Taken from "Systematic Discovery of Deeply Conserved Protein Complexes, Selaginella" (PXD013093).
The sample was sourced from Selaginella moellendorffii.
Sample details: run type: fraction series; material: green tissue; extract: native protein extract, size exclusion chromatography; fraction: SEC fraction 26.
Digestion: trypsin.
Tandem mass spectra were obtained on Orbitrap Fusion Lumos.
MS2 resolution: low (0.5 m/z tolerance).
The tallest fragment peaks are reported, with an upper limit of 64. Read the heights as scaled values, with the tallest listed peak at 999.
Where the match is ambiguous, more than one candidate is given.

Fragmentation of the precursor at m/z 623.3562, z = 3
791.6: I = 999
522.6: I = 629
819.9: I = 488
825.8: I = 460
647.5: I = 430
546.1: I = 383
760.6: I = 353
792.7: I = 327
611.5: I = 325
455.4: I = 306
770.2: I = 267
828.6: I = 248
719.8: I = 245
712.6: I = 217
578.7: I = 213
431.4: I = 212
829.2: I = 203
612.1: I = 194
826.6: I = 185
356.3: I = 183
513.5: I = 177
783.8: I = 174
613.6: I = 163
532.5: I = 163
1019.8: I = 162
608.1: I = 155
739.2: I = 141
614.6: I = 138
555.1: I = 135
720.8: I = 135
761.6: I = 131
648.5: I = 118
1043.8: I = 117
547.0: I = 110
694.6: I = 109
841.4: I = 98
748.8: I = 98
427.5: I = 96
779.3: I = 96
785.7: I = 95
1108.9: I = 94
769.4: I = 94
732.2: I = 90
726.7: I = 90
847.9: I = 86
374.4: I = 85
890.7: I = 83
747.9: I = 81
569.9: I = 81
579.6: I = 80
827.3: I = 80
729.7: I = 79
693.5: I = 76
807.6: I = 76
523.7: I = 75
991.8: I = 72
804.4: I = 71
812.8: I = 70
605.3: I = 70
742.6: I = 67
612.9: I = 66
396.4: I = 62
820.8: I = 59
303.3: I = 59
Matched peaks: 522.6 [y11^2], 825.8 [b8], 647.5 [y7], 546.1 [b11-H2O^2], 760.6 [y8], 611.5 [b12^2], 770.2 [y16-H2O^2], 828.6 [y17^2], 719.8 [b14^2], 712.6 [b7], 431.4 [y5], 826.6 [b8 isotope], 356.3 [y4-H2O], 783.8 [b16^2], 613.6 [b6], 532.5 [y6], 739.2 [b15-H2O^2], 555.1 [b11^2], 761.6 [y8 isotope], 648.5 [y7 isotope], 1043.8 [y11], 694.6 [b7-H2O], 779.3 [y16^2], 1108.9 [b11], 847.9 [b18^2], 374.4 [y4], 729.7 [y15^2], 807.6 [b8-H2O], 991.8 [b10-H2O], 742.6 [y8-H2O], 303.3 [y3]
Peptide call: VIVVDSVLPSVLDTGAGAR
Conf.: 99%
Lower-ranked matches: none
Explained intensity: 54%; Bonds covered: 13 of 18; Precursor neutral mass: 1867.047 Da; Order not fixed by the main ion series: V1-I2, D5-S6, P9-V11, G17-A18